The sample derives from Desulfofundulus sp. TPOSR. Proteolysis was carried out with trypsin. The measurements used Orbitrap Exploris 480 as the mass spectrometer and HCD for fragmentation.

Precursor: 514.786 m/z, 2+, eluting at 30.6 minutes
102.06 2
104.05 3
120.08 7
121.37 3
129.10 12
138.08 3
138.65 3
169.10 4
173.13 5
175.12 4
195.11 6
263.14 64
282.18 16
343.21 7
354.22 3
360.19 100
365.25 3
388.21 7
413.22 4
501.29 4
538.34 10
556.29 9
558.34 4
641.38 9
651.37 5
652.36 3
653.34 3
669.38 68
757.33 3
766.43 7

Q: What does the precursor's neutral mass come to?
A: 1027.557 Da, from (m/z − 1.00728) × 2.

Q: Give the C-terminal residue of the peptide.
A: Phenylalanine, i.e. F.

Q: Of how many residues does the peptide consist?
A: It contains 9 residues.

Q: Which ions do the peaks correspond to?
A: 263.14 = y2+ +PF; 360.19 = y3+ +P; 388.21 = b3+ +KQM; 556.29 = b5+ +PA; 669.38 = b6+ +L; 766.43 = b7+ +P; 169.10 = internal PA; 195.11 = internal PP; 282.18 = internal PAL; 413.22 = internal MPAL; 104.05 = immonium M; 120.08 = immonium F

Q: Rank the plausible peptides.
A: KQMPALPPF
ID confidence: very strong, 99%

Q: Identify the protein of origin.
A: NH(3)-dependent NAD(+) synthetase (nadE, A0A6N7IW54, Desulfofundulus thermobenzoicus), residues 248 to 256 (not unique: other genes encoding it, 1).